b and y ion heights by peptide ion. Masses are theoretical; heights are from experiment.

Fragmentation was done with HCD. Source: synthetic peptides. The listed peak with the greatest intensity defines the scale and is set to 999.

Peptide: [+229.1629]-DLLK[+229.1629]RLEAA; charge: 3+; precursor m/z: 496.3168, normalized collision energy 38
[161.092, 215] y2
[290.135, 21] y3
[345.197, 580] b1
[458.281, 634] b2
[458.793, 43] y6^2+
[464.815, 612] b4^2+
[515.335, 118] y7^2+
[542.866, 32] b5^2+
[559.320, 43] y5
[571.365, 193] b3
[571.877, 999] y8^2+

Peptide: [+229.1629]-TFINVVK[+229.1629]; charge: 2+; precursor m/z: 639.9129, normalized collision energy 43
[331.218, 939] b1
[376.276, 999] y1
[475.344, 519] y2
[478.286, 689] b2
[574.413, 190] y3
[591.370, 330] b3
[688.456, 290] y4
[705.413, 599] b4
[801.540, 120] y5
[804.482, 270] b5
[903.550, 100] b6
[948.608, 90] y6

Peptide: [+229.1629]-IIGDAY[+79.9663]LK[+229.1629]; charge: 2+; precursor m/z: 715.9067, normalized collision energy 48
[343.254, 999] b1
[376.276, 509] y1
[456.338, 190] b2
[489.360, 180] y2
[513.360, 70] b3
[628.387, 400] b4
[699.424, 120] b5
[732.389, 30] y3
[803.427, 70] y4
[942.453, 40] b6
[975.475, 20] y6
[1088.559, 10] y7

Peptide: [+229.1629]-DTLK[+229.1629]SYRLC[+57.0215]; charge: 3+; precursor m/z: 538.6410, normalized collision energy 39
[179.048, 999] y1
[292.133, 280] y2
[345.197, 639] b1
[446.245, 300] b2
[458.797, 869] b4^2+
[502.313, 729] b5^2+
[528.297, 80] y6^2+
[559.329, 100] b3
[583.845, 410] b6^2+
[584.839, 240] y7^2+
[611.297, 50] y4
[635.363, 450] y8^2+
[661.895, 20] b7^2+
[698.329, 110] y5
[1055.587, 20] y6

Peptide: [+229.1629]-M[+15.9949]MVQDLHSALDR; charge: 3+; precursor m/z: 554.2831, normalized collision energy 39
[175.119, 430] y1
[349.683, 390] y6^2+
[403.230, 50] y3
[406.225, 110] y7^2+
[463.738, 10] y8^2+
[474.267, 240] y4
[508.246, 240] b2
[527.767, 20] y9^2+
[550.775, 30] b7^2+
[561.299, 999] y5
[577.302, 10] y10^2+
[594.291, 20] b8^2+
[607.315, 100] b3
[698.358, 370] y6
[735.373, 40] b4
[811.442, 80] y7
[850.400, 270] b5
[926.469, 70] y8
[963.484, 70] b6
[1054.528, 20] y9

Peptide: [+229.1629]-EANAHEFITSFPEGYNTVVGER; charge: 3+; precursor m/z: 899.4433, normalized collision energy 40
[175.119, 160] y1
[304.162, 20] y2
[359.213, 80] b1
[361.183, 40] y3
[376.698, 579] b5^2+
[430.250, 50] b2
[441.219, 999] b6^2+
[460.251, 50] y4
[514.754, 270] b7^2+
[544.293, 300] b3
[559.320, 30] y5
[571.296, 40] b8^2+
[615.330, 819] b4
[660.367, 40] y6
[752.389, 120] b5
[774.410, 40] y7
[880.428, 10] b14^2+
[881.431, 100] b6
[937.474, 20] y8
[994.495, 140] y9
[1028.500, 40] b7
[1123.538, 60] y10
[1141.584, 10] b8
[1220.591, 240] y11
[1367.659, 40] y12
[1454.691, 30] y13
[1555.739, 40] y14

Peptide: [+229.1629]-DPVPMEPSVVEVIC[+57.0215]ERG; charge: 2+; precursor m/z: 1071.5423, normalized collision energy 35
[232.140, 70] y2
[345.197, 999] b1
[361.183, 30] y3
[442.250, 290] b2
[521.214, 50] y4
[541.318, 619] b3
[634.298, 40] y5
[638.371, 20] b4
[733.366, 120] y6
[769.412, 60] b5
[801.387, 30] y14^2+
[862.409, 50] y7
[898.454, 200] b6
[899.447, 50] y16^2+
[961.477, 70] y8
[1034.026, 20] b16^2+
[1060.546, 20] y9
[1082.539, 30] b8
[1147.578, 30] y10
[1181.607, 20] b9
[1244.630, 420] y11
[1373.673, 50] y12
[1409.718, 30] b11
[1504.713, 30] y13
[1601.766, 450] y14
[1797.887, 230] y16

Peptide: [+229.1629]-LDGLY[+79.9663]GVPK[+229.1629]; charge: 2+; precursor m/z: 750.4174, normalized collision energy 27
[343.254, 210] b1
[376.276, 50] y1
[458.281, 999] b2
[473.328, 679] y2
[515.303, 50] b3
[572.397, 20] y3
[628.387, 70] b4
[629.418, 80] y4
[871.416, 60] b5
[872.448, 90] y5
[928.438, 30] b6
[985.532, 30] y6
[1027.506, 310] b7
[1042.554, 450] y7
[1157.581, 90] y8

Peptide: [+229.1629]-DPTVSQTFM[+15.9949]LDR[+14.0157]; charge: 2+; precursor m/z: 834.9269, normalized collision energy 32
[189.135, 460] y1
[304.162, 20] y2
[345.197, 999] b1
[417.246, 30] y3
[442.250, 20] b2
[543.298, 70] b3
[642.366, 150] b4
[662.832, 20] y11^2+
[711.349, 20] y5
[729.398, 70] b5
[857.457, 70] b6
[958.504, 70] b7
[1027.488, 60] y8
[1105.573, 60] b8
[1252.608, 20] b9
[1324.657, 190] y11
[1480.719, 60] b11

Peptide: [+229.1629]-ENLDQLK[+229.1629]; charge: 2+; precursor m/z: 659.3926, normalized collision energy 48
[359.213, 999] b1
[376.276, 669] y1
[473.256, 709] b2
[489.360, 210] y2
[586.340, 160] b3
[617.418, 160] y3
[701.367, 739] b4
[732.445, 70] y4
[829.425, 150] b5
[845.529, 20] y5
[942.509, 20] b6
[959.572, 20] y6

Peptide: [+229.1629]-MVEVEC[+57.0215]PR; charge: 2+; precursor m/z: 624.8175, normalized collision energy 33
[175.119, 319] y1
[272.172, 500] y2
[361.211, 999] b1
[432.202, 971] y3
[460.279, 430] b2
[561.245, 125] y4
[589.322, 930] b3
[660.313, 569] y5
[688.390, 472] b4
[817.433, 916] b5
[888.424, 569] y7
[977.463, 472] b6

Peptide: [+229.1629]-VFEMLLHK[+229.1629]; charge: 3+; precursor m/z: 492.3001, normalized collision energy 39
[257.171, 869] y2^2+
[313.713, 110] y3^2+
[329.239, 190] b1
[370.255, 20] y4^2+
[376.276, 939] y1
[435.775, 20] y5^2+
[476.307, 180] b2
[513.335, 869] y2
[605.350, 999] b3
[626.419, 230] y3
[736.390, 909] b4
[739.503, 50] y4
[849.474, 410] b5
[870.543, 10] y5
[962.558, 80] b6

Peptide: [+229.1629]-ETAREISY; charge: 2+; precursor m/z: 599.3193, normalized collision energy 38
[182.081, 588] y1
[269.113, 999] y2
[344.203, 529] b4^2+
[359.213, 588] b1
[408.724, 705] b5^2+
[460.260, 294] b2
[465.266, 470] b6^2+
[508.782, 529] b7^2+
[511.240, 59] y4
[531.298, 529] b3
[738.378, 176] y6
[839.426, 470] y7

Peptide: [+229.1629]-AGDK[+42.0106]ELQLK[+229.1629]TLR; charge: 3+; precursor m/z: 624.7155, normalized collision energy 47
[175.119, 999] y1
[288.203, 150] y2
[301.207, 270] b1
[322.184, 60] b4^2+
[358.229, 110] b2
[373.758, 20] y4^2+
[386.706, 40] b5^2+
[389.251, 120] y3
[430.300, 20] y5^2+
[473.256, 739] b3
[494.329, 20] y6^2+
[550.871, 40] y7^2+
[643.361, 270] b4
[700.445, 60] y9^2+
[742.448, 20] b9^2+
[772.404, 390] b5
[786.470, 20] y11^2+
[849.514, 20] b11^2+
[859.593, 40] y5
[885.488, 90] b6
[987.651, 50] y6
[1013.547, 90] b7
[1100.735, 40] y7
[1126.631, 30] b8
[1229.778, 40] y8